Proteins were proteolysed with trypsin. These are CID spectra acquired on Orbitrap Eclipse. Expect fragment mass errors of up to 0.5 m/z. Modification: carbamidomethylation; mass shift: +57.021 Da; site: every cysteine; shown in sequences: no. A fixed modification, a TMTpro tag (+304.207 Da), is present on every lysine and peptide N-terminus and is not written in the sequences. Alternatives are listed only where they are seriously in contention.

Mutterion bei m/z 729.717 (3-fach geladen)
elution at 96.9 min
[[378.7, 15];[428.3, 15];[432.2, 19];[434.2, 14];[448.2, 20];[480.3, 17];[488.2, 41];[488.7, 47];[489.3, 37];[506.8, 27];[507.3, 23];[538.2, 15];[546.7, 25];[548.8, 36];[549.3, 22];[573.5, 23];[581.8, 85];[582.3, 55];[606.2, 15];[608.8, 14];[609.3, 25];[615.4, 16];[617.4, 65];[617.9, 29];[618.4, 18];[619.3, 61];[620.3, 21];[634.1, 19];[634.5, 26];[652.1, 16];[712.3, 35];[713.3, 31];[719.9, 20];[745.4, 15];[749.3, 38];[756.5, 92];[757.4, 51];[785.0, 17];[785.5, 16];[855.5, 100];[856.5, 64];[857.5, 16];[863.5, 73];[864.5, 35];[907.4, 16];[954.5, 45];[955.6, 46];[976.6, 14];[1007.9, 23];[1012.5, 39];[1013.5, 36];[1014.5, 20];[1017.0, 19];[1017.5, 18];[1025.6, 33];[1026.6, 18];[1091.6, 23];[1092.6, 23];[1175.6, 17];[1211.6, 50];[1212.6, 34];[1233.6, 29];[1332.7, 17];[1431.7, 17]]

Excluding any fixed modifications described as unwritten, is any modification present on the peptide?
No reportable modification.

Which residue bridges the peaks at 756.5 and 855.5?
Delta = 99.0; match: valine (V) (residue mass 99.1).

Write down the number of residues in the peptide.
It contains 17 residues.

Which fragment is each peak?
m/z 488.2: y4
m/z 619.3: y5
m/z 756.5: y6
m/z 378.7: y6++
m/z 855.5: y7
m/z 428.3: y7++
m/z 954.5: y8
m/z 1025.6: y9
m/z 548.8: y10++
m/z 1211.6: y11
m/z 719.9: y13++
m/z 434.2: b1
m/z 634.5: b3
m/z 749.3: b4
m/z 863.5: b5
m/z 976.6: b6
m/z 1091.6: b7
m/z 581.8: b8++
m/z 1233.6: b9
m/z 617.4: b9++
m/z 1332.7: b10
m/z 1431.7: b11
m/z 785.0: b12++
m/z 907.4: b14++
m/z 620.3: y5 isotope
m/z 757.4: y6 isotope
m/z 856.5: y7 isotope
m/z 864.5: b5 isotope
m/z 1026.6: y9 isotope
m/z 1212.6: y11 isotope

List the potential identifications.
ESIDNIDAAVVHMLAER (0.99)

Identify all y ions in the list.
y4, y5, y6, y7, y8, y9, y10, y11 and y13.